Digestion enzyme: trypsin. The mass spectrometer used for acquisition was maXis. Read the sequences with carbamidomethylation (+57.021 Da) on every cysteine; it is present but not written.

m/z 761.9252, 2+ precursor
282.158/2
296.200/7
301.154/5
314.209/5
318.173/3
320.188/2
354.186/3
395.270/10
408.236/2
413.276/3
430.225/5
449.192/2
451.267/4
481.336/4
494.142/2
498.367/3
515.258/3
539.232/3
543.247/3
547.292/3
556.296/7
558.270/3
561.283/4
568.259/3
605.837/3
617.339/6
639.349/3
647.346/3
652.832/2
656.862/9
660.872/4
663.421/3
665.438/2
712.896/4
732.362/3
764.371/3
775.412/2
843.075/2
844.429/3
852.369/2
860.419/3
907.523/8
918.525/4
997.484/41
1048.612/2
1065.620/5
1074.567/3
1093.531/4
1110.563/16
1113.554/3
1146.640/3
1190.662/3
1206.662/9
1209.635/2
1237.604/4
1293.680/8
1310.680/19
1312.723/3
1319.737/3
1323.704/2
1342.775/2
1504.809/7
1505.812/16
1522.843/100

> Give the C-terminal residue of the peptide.
The residue is lysine (K).

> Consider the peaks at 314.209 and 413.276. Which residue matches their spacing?
Observed 99.067, residue mass 99.068, matched to valine (V).

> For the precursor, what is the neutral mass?
The m/z less the proton mass (1.00728), all multiplied by 2, is 1521.836 Da.

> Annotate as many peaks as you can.
b3-H2O+ at 296.200; y3-NH3+ at 301.154; b3+ at 314.209; y3+ at 318.173; b4-H2O+ at 395.270; b4+ at 413.276; internal TVLH at 451.267; y5+ at 617.339; b6+ at 663.421; y6+ at 732.362; y7+ at 860.419; y8+ at 997.484; b9-H2O+ at 1074.567; y9-NH3+ at 1093.531; y9+ at 1110.563; y10+ at 1209.635; y11+ at 1310.680; parent+ at 1522.843

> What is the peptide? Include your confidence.
VLTVLHQDWLNGK
ID confidence: very strong, 99%